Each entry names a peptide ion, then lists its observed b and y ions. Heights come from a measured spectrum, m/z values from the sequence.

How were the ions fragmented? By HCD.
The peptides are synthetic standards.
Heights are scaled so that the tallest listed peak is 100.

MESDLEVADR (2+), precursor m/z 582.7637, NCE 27
175.1190 11 y1+
261.0904 49 b2+
290.1459 3 y2+
348.1224 6 b3+
361.1830 14 y3+
452.7222 1 y8++
460.2514 20 y4+
463.1493 9 b4+
517.2435 1 y9++
576.2334 3 b5+
589.2940 30 y5+
702.3781 20 y6+
705.2760 3 b6+
817.4050 17 y7+
904.4371 100 y8+
1033.4796 23 y9+

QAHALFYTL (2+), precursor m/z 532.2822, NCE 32
132.1019 71 y1+
200.1030 2 b2+
233.1496 93 y2+
334.6794 4 b6++
337.1619 20 b3+
396.2129 2 y3+
408.1990 29 b4+
521.2831 53 b5+
668.3515 100 b6+
831.4148 52 b7+

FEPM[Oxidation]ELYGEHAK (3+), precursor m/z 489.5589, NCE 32
147.1128 44 y1+
218.1499 23 y2+
271.1401 7 y5++
277.1183 54 b2+
352.6718 10 y6++
355.2088 37 y3+
484.2514 11 y4+
521.2064 7 b4+
541.2729 95 y5+
547.2527 11 y9++
595.7792 97 y10++
650.2490 17 b5+
704.3362 100 y6+
763.3331 7 b6+
817.4203 26 y7+
946.4629 49 y8+
1093.4983 13 y9+